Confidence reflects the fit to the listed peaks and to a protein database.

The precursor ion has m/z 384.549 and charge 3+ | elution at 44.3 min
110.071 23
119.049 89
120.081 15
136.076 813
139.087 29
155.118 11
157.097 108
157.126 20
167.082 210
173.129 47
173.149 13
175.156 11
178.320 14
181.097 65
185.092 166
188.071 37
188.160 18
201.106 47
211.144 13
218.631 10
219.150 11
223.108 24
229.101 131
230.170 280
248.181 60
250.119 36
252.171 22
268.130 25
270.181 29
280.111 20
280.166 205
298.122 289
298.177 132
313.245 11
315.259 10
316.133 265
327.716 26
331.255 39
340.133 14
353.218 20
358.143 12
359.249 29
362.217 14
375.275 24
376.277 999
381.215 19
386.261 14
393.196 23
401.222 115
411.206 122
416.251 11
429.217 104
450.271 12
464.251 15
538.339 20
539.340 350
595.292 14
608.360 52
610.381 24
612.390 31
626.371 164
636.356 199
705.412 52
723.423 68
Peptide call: MPSLPSYK(+229.16)
Probability correct: 99%
Theoretical neutral mass: 1150.6259 Da | Explained intensity: 80% | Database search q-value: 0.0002 | Protein: Transketolase (TKT, P29401) | Location: 303-310 | Observed mass: 1150.625 Da | Residues whose order the peaks leave open: M1-P2
Peak annotations:
110.071 23 none
119.049 89 none
120.081 15 none
136.076 813 imm. Y
139.087 29 none
155.118 11 none
157.097 108 int PS-CO
157.126 20 none
167.082 210 int PS-H2O
173.129 47 none
173.149 13 none
175.156 11 none
178.320 14 none
181.097 65 none
185.092 166 int PS
188.071 37 none
188.160 18 none
201.106 47 a2+
211.144 13 int LP
218.631 10 none
219.150 11 none
223.108 24 none
229.101 131 b2+
230.170 280 tag ion
248.181 60 none
250.119 36 none
252.171 22 none
268.130 25 none
270.181 29 none
280.111 20 none
280.166 205 int PSL-H2O
298.122 289 b3-H2O+
298.177 132 int PSL
313.245 11 none
315.259 10 none
316.133 265 b3+
327.716 26 none
331.255 39 none
340.133 14 none
353.218 20 none
358.143 12 none
359.249 29 y1-NH3+
362.217 14 y4++
375.275 24 none
376.277 999 y1+
381.215 19 none
386.261 14 none
393.196 23 none
401.222 115 a4+
411.206 122 b4-H2O+
416.251 11 none
429.217 104 b4+
450.271 12 none
464.251 15 none
538.339 20 none
539.340 350 y2+
595.292 14 b6-H2O+
608.360 52 y3-H2O+
610.381 24 none
612.390 31 none
626.371 164 y3+
636.356 199 none
705.412 52 y4-H2O+
723.423 68 y4+

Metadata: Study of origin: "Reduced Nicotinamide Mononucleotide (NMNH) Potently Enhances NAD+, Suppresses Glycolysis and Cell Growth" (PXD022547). The sample analysed here came from Homo sapiens. The sample: material: cultured cells. Protease used: trypsin. These are HCD spectra acquired on Orbitrap Fusion Lumos.